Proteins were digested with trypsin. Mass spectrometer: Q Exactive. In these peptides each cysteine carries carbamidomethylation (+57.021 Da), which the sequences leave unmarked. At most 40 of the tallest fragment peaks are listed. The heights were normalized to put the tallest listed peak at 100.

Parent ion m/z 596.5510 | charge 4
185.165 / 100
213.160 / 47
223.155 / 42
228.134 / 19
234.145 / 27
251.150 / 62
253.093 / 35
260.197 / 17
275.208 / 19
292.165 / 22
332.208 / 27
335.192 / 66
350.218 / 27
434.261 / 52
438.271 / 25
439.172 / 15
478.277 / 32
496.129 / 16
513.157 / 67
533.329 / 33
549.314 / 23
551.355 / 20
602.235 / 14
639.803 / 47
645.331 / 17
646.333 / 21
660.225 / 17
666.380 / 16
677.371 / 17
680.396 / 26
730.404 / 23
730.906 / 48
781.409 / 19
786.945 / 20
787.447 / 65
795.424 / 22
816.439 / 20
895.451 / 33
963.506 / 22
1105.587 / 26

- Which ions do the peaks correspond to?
  275.208: y2 +KK; 438.271: y3 +Y; 551.355: y4 +L; 666.380: y5 +D; 781.409: y6 +D; 895.451: y7 +N; 1105.587: y9 +PL; 251.150: b2 +HL; 350.218: b3 +V; 478.277: b4 +Q; 549.314: b5 +A; 677.371: b6 +Q; 639.803: b10(2+); 332.208: b3-H2O; 223.155: a2; 439.172: WHD internal; 602.235: YWHD internal

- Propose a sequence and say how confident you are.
  HLVQAQYWHDPLNDDLYKK
Confidence in the match: 0.99

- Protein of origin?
  Palmitoyl-protein thioesterase 1 (ppt1, A0A8P4GG57), residues 190 to 208.

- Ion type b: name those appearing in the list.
  b2, b3, b4, b5, b6 and b10.

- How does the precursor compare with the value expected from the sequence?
  Calc. m/z 596.5512, error -0.3 ppm.

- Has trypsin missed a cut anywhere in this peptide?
  Yes, 1; the enzyme did not cut after K18.